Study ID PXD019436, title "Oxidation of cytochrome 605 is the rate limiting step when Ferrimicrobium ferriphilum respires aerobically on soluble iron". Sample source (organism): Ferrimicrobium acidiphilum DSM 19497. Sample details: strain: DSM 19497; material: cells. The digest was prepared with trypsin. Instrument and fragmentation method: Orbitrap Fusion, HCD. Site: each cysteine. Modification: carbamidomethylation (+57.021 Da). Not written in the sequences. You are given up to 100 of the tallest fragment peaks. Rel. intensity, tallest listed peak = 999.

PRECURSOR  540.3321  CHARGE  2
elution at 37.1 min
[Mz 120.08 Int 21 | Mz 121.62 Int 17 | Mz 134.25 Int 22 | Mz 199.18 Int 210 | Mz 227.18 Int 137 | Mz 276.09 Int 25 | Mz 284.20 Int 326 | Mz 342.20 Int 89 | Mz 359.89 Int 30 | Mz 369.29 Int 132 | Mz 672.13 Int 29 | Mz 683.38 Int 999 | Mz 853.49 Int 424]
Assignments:
683.38: y6
342.20: y6++
853.49: y8 +GL
227.18: b2 +II
284.20: b3 +G
199.18: a2
Putative peptide: IIGLPSPNLR [90%]
Modified residues: none | Formula: C49H86N14O13 | Precursor mass error: -0.2 ppm | Share of listed intensity explained: 89% | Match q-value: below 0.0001 | Species: Ferrimicrobium acidiphilum | Measured neutral mass: 1078.650 Da | Order not shown by the fragments: P5-R10